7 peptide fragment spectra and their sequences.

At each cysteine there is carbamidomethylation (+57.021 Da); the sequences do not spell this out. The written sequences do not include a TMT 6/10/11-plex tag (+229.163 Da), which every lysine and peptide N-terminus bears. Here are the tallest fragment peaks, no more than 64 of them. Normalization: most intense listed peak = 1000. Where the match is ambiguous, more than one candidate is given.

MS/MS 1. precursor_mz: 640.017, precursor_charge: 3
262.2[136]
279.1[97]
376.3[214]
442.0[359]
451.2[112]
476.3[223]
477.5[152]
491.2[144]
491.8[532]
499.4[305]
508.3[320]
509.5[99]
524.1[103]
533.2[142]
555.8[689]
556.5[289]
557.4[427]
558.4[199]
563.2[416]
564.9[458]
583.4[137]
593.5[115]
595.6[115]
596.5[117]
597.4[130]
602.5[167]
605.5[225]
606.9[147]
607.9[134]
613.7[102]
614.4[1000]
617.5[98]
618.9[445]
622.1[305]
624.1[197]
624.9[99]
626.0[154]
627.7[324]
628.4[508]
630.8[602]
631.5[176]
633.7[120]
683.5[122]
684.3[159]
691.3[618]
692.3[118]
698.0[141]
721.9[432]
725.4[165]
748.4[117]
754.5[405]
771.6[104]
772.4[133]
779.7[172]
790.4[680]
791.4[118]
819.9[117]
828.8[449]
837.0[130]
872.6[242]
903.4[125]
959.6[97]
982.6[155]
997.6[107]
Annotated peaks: 262.2 y2, 476.3 y4, 499.4 a3, 508.3 b8^2, 555.8 b9-H2O^2, 563.2 y5, 564.9 b9^2, 605.5 b10-H2O^2, 614.4 b4 or b10^2, 691.3 y6, 692.3 y6 isotope, 721.9 b12^2, 772.4 y7-H2O, 790.4 y7, 791.4 y7 isotope, 819.9 b14-H2O^2, 828.8 b14^2, 872.6 b15^2, 903.4 y8, 997.6 b8-H2O
Sequence: LALSEANSLVQSDVSR (confidence 90%)
Modifications: only the fixed ones
Formula: C78[13C]4H141N22[15N]O29
Source protein: Uncharacterized protein RGD1309188_predicted (Timm29, A6JNT6)
Protein's organism: Rattus norvegicus

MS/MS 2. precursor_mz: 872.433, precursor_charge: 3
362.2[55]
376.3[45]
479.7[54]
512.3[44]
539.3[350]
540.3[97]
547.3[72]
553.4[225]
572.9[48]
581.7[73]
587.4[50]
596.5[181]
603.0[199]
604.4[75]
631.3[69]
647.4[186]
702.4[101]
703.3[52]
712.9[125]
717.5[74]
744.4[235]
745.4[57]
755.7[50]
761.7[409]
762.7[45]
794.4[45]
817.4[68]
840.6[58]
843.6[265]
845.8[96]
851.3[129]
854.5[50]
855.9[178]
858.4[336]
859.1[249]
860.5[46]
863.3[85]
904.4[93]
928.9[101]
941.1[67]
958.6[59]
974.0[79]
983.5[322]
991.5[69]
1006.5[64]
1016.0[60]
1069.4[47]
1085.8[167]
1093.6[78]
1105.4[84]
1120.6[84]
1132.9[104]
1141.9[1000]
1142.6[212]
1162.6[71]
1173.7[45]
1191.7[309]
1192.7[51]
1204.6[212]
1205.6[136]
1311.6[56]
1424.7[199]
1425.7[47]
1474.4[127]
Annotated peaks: 376.3 y1, 596.5 y8^2, 604.4 y3, 647.4 b9-H2O^2, 712.9 b10^2, 717.5 y4, 761.7 b11^2 or y11^2, 843.6 y12^2, 941.1 b14-H2O^2, 1006.5 b15^2, 1093.6 b7, 1120.6 b17^2, 1162.6 b8-H2O, 1173.7 y8-H2O, 1191.7 y8, 1192.7 y8 isotope, 1311.6 b9, 1424.7 b10, 1425.7 b10 isotope
Sequence: NNPCTNYSMLPETM[Oxidation]IDLK (confidence 90%)
Modifications: oxidation on M14
Formula: C106[13C]8H185N25[15N]2O36S3

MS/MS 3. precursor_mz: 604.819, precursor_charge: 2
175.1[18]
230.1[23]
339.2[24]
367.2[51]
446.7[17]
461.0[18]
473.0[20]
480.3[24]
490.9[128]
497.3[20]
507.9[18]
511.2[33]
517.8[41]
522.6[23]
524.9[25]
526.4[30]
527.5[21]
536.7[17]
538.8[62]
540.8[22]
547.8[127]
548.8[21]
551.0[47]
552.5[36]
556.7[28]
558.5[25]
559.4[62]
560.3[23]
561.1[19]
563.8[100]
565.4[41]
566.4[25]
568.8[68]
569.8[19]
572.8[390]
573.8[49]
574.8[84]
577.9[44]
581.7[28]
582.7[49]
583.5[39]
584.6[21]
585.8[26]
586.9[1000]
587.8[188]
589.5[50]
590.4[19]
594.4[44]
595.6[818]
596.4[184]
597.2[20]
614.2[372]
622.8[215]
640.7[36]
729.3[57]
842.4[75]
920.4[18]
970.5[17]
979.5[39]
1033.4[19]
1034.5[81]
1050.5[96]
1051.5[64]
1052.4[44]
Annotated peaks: 175.1 y1, 339.2 a1, 367.2 b1, 480.3 b2, 595.6 precursor-H2O^2, 614.2 y5, 729.3 y6, 842.4 y7, 920.4 b6, 1034.5 b7
Sequence: HLDSTHNR (confidence 98%)
Modifications: only the fixed ones
Formula: C47[13C]4H82N17[15N]O16
Source protein: Acyl-CoA thioesterase 4 (Acot4, D3ZIQ1)
Protein's organism: Rattus norvegicus

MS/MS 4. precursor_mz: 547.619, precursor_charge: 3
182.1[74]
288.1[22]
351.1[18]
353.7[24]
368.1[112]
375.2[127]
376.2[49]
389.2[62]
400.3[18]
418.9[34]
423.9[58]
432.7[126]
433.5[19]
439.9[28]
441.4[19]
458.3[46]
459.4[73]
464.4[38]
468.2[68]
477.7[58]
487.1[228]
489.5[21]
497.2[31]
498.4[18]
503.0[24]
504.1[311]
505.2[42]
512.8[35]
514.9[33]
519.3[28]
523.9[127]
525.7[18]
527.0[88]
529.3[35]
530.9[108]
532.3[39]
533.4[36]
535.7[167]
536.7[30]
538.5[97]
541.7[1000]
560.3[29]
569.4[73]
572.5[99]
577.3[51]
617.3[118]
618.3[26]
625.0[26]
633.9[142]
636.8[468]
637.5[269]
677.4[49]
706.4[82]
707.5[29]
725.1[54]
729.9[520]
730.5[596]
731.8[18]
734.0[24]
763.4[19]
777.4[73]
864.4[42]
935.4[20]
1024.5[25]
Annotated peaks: 288.1 y2, 375.2 y3, 389.2 y6^2, 432.7 b6^2, 439.9 y7^2, 468.2 y8^2, 487.1 y4-NH3, 504.1 y4 or b7-H2O^2, 512.8 b7^2, 523.9 y9-H2O^2, 541.7 precursor-H2O^3, 569.4 b8^2, 577.3 b3, 617.3 y5, 618.3 y5 isotope, 633.9 b9^2, 677.4 b10^2, 706.4 b4, 707.5 b4 isotope, 734.0 b11^2, 763.4 b5, 777.4 y6, 864.4 b6, 935.4 y8, 1024.5 b7
Sequence: AYLEGTCLESLR (confidence 99%)
Modifications: only the fixed ones
Formula: C68[13C]4H118N17[15N]O23S

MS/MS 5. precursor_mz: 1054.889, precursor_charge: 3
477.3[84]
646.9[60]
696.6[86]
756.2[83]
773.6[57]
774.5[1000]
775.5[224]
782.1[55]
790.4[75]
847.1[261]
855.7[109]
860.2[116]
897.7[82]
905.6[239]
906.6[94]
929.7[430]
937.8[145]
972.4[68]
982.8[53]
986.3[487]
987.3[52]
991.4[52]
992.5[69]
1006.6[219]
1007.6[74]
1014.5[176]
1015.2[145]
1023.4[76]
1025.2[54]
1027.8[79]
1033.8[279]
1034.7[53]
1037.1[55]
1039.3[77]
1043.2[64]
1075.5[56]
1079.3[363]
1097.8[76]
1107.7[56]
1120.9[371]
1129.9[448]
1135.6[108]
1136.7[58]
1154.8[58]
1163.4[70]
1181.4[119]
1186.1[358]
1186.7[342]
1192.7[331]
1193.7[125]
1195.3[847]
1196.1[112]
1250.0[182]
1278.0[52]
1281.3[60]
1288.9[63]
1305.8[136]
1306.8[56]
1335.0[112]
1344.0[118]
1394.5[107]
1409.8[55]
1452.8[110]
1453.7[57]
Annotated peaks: 477.3 y2, 756.2 b12^2, 774.5 y5, 775.5 y5 isotope, 790.4 b13-H2O^2, 847.1 b14-H2O^2, 905.6 y6, 906.6 y6 isotope, 929.7 b15^2, 986.3 b16^2, 992.5 b7, 1006.6 y7, 1007.6 y7 isotope, 1014.5 b17^2, 1079.3 b18^2, 1120.9 b19-H2O^2, 1129.9 b19^2, 1135.6 y8, 1136.7 y8 isotope, 1154.8 y19^2, 1186.1 b20-H2O^2, 1192.7 y9, 1193.7 y9 isotope, 1195.3 b20^2, 1305.8 y10, 1306.8 y10 isotope, 1344.0 b23^2, 1394.5 b24^2, 1409.8 b11, 1452.8 y11, 1453.7 y11 isotope
Sequence: GLQVVEHACSVTSLM[Oxidation]LGETMPSITK (confidence 99%)
Modifications: oxidation on M15
Formula: C130[13C]8H234N32[15N]2O43S3
Source protein: Methylmalonate-semialdehyde/malonate-semialdehyde dehydrogenase [acylating], mitochondrial (Aldh6a1, Q02253)
Protein's organism: Rattus norvegicus

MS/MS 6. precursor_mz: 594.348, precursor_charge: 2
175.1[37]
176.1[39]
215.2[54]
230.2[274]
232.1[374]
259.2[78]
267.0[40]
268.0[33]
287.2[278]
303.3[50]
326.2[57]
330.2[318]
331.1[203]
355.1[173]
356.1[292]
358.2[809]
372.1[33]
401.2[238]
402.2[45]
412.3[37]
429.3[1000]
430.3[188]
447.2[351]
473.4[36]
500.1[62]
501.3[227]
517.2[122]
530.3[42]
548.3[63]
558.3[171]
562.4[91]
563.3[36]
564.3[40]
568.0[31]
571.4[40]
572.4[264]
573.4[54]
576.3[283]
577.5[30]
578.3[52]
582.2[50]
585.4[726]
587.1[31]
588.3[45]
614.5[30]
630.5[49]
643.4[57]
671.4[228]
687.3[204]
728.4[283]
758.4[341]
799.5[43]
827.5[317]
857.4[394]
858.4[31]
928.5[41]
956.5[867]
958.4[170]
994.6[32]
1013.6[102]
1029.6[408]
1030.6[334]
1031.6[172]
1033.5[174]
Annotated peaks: 175.1 y1, 215.2 y2-NH3, 232.1 y2, 259.2 y5^2, 303.3 a1, 412.3 b2-H2O, 429.3 y9^2, 430.3 b2, 473.4 a3, 500.1 y5-NH3, 501.3 b3, 517.2 y5, 530.3 a4, 558.3 b4, 585.4 precursor-H2O^2, 643.4 a5, 671.4 b5, 687.3 y7, 728.4 b6, 758.4 y8, 799.5 a7, 827.5 b7, 857.4 y9, 858.4 y9 isotope, 928.5 a8, 956.5 b8, 1013.6 b9
Sequence: TVAGIGVEGR (confidence 99%)
Modifications: only the fixed ones
Formula: C48[13C]4H91N14[15N]O16

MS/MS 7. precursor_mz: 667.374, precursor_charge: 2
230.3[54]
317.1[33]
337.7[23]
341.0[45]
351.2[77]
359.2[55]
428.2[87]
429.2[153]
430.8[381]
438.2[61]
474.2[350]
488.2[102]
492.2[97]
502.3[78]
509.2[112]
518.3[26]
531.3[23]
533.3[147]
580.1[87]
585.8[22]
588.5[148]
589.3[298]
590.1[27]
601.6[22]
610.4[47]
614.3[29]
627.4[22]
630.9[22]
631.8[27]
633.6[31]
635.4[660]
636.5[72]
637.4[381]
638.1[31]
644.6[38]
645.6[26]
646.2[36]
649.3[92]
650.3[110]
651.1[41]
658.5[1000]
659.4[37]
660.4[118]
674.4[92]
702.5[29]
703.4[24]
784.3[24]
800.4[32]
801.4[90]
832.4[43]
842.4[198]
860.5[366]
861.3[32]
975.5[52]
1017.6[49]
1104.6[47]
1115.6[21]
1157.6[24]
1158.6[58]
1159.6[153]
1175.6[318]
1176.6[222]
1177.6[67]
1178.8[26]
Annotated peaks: 317.1 y3, 359.2 b1, 430.8 y6^2, 474.2 b2, 488.2 y7^2, 531.3 b3, 658.5 precursor-H2O^2, 660.4 b4, 674.4 y4, 842.4 y6-H2O, 860.5 y6, 861.3 y6 isotope, 975.5 y7, 1017.6 b5, 1159.6 b7
Sequence: EDGEKAAR (confidence 95%)
Modifications: only the fixed ones
Formula: C50[13C]8H98N14[15N]2O19

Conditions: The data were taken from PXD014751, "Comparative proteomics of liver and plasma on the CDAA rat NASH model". Biological source: Rattus norvegicus. Rats were fed a choline-deficient L-amino acid-defined (CDAA) diet with cholesterol to induce NASH or a choline-supplemented (CSAA) control diet, and liver and plasma were profiled by TMT proteomics at 12 weeks to find fibrosis-predictive plasma biomarkers. Healthy and diseased animals were distributed equally across TMT plexes, and the results were integrated with liver RNA-Seq and histology. Experimental condition: strain: Han Wistar (RjHan:WI); time: 12 weeks on diet; diet: CDAA and CSAA animals mixed in one TMT plex. Protease for the digest: trypsin. Recorded with CID fragmentation (instrument: Orbitrap Fusion Lumos). Fragment tolerance: 0.5 m/z.